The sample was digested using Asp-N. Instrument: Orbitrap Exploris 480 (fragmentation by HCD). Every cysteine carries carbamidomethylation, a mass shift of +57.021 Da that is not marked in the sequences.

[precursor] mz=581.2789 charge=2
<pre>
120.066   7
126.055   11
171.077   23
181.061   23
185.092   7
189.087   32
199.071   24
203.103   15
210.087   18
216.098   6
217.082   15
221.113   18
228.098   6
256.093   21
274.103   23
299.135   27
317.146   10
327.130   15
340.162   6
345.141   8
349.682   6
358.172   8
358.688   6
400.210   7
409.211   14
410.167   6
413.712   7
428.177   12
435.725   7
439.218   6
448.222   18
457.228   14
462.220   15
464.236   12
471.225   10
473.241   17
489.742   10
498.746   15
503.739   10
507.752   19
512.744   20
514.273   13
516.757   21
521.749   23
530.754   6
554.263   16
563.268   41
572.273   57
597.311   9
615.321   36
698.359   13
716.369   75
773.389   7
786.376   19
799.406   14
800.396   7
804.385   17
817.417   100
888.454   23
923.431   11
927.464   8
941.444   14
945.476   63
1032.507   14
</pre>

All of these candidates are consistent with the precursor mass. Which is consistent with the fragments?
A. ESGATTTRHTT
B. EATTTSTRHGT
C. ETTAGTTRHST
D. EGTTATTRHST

It is A, ESGATTTRHTT. How many b and y ions match? 21 for A, 4 for B, 4 for C and 5 for D.

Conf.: 0.99
Peak labels: 120.066 y(1) | 189.087 a(2) | 199.071 b(2)-H2O | 203.103 y(2)-H2O | 216.098 internal-SGA | 217.082 b(2) | 221.113 y(2) | 256.093 b(3)-H2O | 274.103 b(3) | 317.146 a(4) | 327.130 b(4)-H2O | 340.162 y(3)-H2O | 345.141 b(4) | 349.682 y(6)-H2O++ | 358.172 y(3) | 358.688 y(6)++ | 400.210 y(7)-H2O++ | 409.211 y(7)++ | 428.177 b(5)-H2O | 435.725 y(8)-H2O++ | 462.220 b(9)-H2O++ | 464.236 y(9)-H2O++ | 471.225 b(9)++ | 473.241 y(9)++ | 507.752 y(10)-H2O++ | 512.744 b(10)-H2O++ | 514.273 y(4) | 516.757 y(10)++ | 521.749 b(10)++ | 572.273 parent-H2O++ | 597.311 y(5)-H2O | 615.321 y(5) | 698.359 y(6)-H2O | 716.369 y(6) | 786.376 b(8)-H2O | 799.406 y(7)-H2O | 800.396 y(7)-NH3 | 804.385 b(8) | 817.417 y(7) | 888.454 y(8) | 923.431 b(9)-H2O | 927.464 y(9)-H2O | 941.444 b(9) | 945.476 y(9) | 1032.507 y(10)